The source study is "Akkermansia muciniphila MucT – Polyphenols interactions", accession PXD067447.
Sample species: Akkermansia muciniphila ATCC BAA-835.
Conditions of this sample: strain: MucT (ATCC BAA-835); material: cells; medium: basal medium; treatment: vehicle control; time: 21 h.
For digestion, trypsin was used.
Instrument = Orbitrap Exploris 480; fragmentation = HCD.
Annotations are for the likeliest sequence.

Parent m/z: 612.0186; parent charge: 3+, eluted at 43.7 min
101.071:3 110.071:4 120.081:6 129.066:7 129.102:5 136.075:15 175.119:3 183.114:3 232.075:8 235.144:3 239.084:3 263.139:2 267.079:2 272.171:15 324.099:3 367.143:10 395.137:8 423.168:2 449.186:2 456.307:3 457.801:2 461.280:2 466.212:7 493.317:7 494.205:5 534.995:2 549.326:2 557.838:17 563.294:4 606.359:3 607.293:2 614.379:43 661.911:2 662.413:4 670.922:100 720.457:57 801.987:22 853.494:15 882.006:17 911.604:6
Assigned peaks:
101.07 → a2
129.07 → b2
136.08 → imm. Y
175.12 → y1
232.08 → b3
235.14 → int(YV-CO)
239.08 → int(CY-CO)
263.14 → int(YV)
267.08 → int(CY)
324.10 → int(GCY)
367.14 → a4
395.14 → b4
423.17 → int(GCYV)
457.80 → y8++
461.28 → y4
466.21 → a5
493.32 → y9++
494.21 → b5
535.00 → y14+++
549.33 → y10-NH3++
557.84 → y10++
607.29 → b6
614.38 → y11++
661.91 → y12-H2O++
662.41 → y12-NH3++
670.92 → y12++
720.46 → y13++
801.99 → y14++
853.49 → y15++
882.01 → y16++
Possible peptides:
- AGCYVLIEALRAIKASR (99%)
Modified residues: none
Mass error: +2.4 ppm
Matched intensity: 88%
Bonds covered: 11 of 16
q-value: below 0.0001
Source protein: Peptidase M42 family protein (Amuc_0867, B2UQG5)
Species: Akkermansia muciniphila
Observed mass: 1833.034 Da
Residues the ladder does not order: L10-I13, K14-S16